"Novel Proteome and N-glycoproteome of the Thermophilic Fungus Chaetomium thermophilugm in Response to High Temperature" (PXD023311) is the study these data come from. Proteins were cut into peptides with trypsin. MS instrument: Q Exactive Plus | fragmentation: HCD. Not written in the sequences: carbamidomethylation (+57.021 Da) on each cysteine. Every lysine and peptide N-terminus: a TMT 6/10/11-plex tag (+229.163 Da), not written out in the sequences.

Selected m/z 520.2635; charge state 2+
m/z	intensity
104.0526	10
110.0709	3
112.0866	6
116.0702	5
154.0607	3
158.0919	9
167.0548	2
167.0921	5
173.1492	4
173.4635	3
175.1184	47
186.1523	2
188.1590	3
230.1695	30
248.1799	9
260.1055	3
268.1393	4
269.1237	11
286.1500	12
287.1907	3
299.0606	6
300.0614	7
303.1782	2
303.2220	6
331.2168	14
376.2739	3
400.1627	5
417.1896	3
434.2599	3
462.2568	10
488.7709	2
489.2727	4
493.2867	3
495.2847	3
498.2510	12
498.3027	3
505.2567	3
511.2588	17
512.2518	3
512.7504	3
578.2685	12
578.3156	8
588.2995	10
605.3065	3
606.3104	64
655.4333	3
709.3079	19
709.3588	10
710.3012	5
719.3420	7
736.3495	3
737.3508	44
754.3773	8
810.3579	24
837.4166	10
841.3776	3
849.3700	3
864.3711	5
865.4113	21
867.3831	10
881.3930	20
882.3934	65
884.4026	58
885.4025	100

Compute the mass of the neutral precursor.
1038.512 Da, found by subtracting 1.00728 from the m/z and multiplying the difference by 2.

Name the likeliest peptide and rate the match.
TMGSMQR (98%)

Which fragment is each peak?
immonium M (104.0526); immonium R-NH3 (112.0866); y1-NH3+ (158.0919); y1+ (175.1184); whole tag (230.1695); y2-NH3+ (286.1500); y2+ (303.1782); a1+ (303.2220); b1+ (331.2168); y3-NH3+ (417.1896); a2+ (434.2599); b2+ (462.2568); prec-H2O++ (511.2588); y5+ (578.2685); a4+ (578.3156); b4-H2O+ (588.2995); b4+ (606.3104); y6+ (709.3079); a5+ (709.3588); b5-H2O+ (719.3420); b5+ (737.3508); a6+ (837.4166); b6+ (865.4113)